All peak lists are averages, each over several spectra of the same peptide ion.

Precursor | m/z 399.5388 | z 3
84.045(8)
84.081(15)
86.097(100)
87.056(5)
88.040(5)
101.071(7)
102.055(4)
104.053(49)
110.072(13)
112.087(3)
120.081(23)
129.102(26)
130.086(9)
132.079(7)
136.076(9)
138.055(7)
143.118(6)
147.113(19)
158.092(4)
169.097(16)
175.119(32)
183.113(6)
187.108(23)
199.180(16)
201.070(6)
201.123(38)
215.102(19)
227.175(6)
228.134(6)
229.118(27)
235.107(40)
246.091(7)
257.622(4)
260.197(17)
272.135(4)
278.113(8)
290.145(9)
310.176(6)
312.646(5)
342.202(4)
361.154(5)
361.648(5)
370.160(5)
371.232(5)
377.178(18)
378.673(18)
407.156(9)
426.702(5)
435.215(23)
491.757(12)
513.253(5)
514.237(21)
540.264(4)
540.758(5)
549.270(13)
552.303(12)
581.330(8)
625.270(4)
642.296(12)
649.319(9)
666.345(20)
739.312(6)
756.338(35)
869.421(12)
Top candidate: VDLLNQHSN(+0.98)R
Assignment confidence: almost certain, 99%
Lower-ranked matches: none
Mods: deamidation on N9
Explained intensity: 63%
Bond coverage: 9 of 9
Species: Escherichia coli
Residues whose order the peaks leave open: none
Peak labels: imm L/I at 86.097 | internal-DL-CO at 201.123 | y6 at 756.338 | y1 at 175.119 | internal-DL at 229.118 | a2 at 187.108 | y7++ at 435.215 | y4 at 514.237 | b6-NH3 at 666.345 | b2 at 215.102 | y6++ at 378.673 | y3 at 377.178 | internal-LL-CO at 199.180 | y9++ at 549.270 | imm H at 110.072 | y8++ at 491.757 | y5 at 642.296 | y7 at 869.421 | y2 at 290.145 | imm Q-NH3 at 84.045 | imm Q at 101.071 | internal-LN at 228.134 | b3-H2O at 310.176 | internal-LL at 227.175 | y6-NH3 at 739.312 | y9-NH3++ at 540.758 | y7-NH3++ at 426.702 | y5-H2O++ at 312.646 | y6-NH3++ at 370.160 | imm N at 87.056 | imm D at 88.040 | internal-DLL at 342.202 | y2-H2O at 272.135 | y4++ at 257.622 | y9-H2O++ at 540.264 | y5-NH3 at 625.270 | y1-NH3 at 158.092 | imm R-NH3 at 112.087

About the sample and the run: The sample was sourced from Escherichia coli. Fragmented using HCD.